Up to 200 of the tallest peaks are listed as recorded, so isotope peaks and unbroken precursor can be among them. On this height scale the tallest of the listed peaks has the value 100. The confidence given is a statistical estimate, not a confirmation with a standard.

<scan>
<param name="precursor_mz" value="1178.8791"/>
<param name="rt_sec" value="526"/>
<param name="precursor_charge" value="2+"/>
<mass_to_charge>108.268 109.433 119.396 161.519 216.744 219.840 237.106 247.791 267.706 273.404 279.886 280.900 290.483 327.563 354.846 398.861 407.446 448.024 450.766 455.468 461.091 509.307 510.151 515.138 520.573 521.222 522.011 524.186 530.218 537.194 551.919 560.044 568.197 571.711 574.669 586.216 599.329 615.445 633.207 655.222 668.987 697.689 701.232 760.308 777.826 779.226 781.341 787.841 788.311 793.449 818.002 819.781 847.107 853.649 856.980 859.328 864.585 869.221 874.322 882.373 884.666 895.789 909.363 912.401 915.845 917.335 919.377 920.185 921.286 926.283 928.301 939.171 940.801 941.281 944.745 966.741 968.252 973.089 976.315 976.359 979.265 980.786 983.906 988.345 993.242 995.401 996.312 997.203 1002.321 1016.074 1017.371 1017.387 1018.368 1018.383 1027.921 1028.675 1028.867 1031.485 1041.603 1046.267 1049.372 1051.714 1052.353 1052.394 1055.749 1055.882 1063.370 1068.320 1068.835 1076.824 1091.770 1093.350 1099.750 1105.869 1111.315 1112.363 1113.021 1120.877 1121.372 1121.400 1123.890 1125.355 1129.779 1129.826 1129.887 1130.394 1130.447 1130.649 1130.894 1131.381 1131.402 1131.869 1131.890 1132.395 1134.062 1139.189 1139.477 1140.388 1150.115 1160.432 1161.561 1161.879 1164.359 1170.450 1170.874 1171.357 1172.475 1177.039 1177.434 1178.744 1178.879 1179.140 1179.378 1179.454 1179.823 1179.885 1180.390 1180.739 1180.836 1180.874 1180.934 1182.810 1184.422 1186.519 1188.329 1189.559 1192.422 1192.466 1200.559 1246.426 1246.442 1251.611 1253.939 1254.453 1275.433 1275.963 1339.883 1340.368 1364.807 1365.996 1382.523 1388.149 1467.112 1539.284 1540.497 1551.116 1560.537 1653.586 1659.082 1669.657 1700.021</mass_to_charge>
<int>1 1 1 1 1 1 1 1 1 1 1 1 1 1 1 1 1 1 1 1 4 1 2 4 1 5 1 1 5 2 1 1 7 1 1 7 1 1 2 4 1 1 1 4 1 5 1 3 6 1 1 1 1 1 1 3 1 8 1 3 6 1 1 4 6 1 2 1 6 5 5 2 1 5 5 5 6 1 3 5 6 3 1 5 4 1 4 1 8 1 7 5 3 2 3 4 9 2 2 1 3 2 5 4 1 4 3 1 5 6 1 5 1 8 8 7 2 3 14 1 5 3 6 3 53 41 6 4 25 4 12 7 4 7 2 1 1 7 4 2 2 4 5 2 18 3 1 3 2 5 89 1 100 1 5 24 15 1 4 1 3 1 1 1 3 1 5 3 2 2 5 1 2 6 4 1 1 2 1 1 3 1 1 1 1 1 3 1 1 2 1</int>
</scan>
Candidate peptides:
1. REEDEENDNDNES[Phospho]DHDEAD | high
PTMs: phosphorylation on S13 | Precursor mass error: -3.6 ppm | Share of listed intensity explained: 52% | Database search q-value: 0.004 | Protein: Chromatin accessibility complex protein 1 (CHRAC1, Q9NRG0) | Position in protein: 112-130 | Taxon: Homo sapiens | Termini: one end was not made by the enzyme | Residues whose order the peaks leave open: R1-D4, N7-D8, N9-D10, N11-S13, H15-E17
Assigned peaks:
530.22: b4
568.20: y5-18
586.22: y5
701.23: y6
760.31: a6
788.31: b6
979.27: y8-18
1017.37: b8
1018.37: b8 iso1
1018.38: b8 iso1
1063.37: b18-98(2+)
1068.32: b17-17(2+)
1076.82: b17(2+)
1111.32: y9
1112.36: b18(2+)
1129.89: p-98(2+)
1130.39: p-98(2+) iso1
1130.89: p-98(2+) iso2
1131.40: p-98(2+) iso3
1178.88: p(2+)
1179.38: p(2+) iso1
1179.89: p(2+) iso2
1180.39: p(2+) iso3
1246.44: b10
1340.37: y11

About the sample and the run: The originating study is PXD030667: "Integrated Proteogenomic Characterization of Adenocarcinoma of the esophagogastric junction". The sample originates from Homo sapiens. The enzyme used for digestion was trypsin. Data were collected on autoflex.